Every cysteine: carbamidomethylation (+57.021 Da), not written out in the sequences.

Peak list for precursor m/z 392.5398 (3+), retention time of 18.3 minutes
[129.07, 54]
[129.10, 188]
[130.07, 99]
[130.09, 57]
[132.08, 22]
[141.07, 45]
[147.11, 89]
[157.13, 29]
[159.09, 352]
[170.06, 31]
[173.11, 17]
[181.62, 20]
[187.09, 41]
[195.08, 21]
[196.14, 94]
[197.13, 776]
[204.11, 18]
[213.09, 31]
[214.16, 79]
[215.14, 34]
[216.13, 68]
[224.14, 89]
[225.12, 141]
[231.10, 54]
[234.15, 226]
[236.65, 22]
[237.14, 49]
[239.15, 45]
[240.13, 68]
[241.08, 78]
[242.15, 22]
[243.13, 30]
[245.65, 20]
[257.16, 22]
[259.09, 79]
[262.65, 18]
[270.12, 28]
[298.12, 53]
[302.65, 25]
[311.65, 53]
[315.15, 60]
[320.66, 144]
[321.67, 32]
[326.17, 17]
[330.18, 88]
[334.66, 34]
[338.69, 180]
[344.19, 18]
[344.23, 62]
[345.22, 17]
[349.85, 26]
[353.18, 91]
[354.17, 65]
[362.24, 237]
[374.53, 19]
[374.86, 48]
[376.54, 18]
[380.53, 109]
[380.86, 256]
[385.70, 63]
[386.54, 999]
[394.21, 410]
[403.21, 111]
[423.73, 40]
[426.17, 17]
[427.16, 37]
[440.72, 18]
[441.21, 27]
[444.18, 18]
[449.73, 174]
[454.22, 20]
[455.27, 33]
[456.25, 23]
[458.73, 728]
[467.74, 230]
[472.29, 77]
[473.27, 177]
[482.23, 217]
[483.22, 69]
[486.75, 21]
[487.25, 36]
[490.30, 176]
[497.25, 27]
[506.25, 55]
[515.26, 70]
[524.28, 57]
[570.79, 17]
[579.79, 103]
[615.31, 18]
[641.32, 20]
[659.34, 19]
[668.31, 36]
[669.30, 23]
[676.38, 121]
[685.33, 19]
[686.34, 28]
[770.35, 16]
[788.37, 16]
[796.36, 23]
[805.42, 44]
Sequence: QLEEWQKSK
Match confidence: 0.99
Other candidates: none in contention
Theoretical neutral mass: 1174.5982 Da; Precursor mass error: -0.6 ppm; Bonds covered: 8 of 8
Peak annotations: 129.10 -> y1-H2O, 130.09 -> y1-NH3, 147.11 -> y1, 159.09 -> imm. W, 173.11 -> y3-NH3 2+, 181.62 -> y3 2+, 214.16 -> a2, 215.14 -> internal-LE-CO, 216.13 -> y2-H2O, 224.14 -> b2-H2O, 225.12 -> b2-NH3, 231.10 -> internal-EE-CO, 234.15 -> y2, 236.65 -> y4-H2O 2+, 237.14 -> y4-NH3 2+, 241.08 -> internal-EE-H2O, 242.15 -> b2, 243.13 -> internal-LE, 245.65 -> y4 2+, 257.16 -> internal-QK, 259.09 -> internal-EE, 315.15 -> internal-WQ, 330.18 -> y5-NH3 2+, 338.69 -> y5 2+, 344.23 -> y3-H2O, 345.22 -> y3-NH3, 349.85 -> y8 3+, 353.18 -> b3-H2O, 354.17 -> b3-NH3, 362.24 -> y3, 386.54 -> p-H2O 3+, 394.21 -> y6-H2O 2+, 403.21 -> y6 2+, 458.73 -> y7-H2O 2+, 467.74 -> y7 2+, 472.29 -> y4-H2O, 473.27 -> y4-NH3, 482.23 -> b4-H2O, 490.30 -> y4, 506.25 -> b8-H2O 2+, 515.26 -> b8 2+, 524.28 -> y8 2+, 668.31 -> b5-H2O, 676.38 -> y5, 796.36 -> b6-H2O, 805.42 -> y6

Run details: Recorded for this sample: run type: standard. Which fragmentation method? HCD. No biological sample was used; the peptides were synthesised.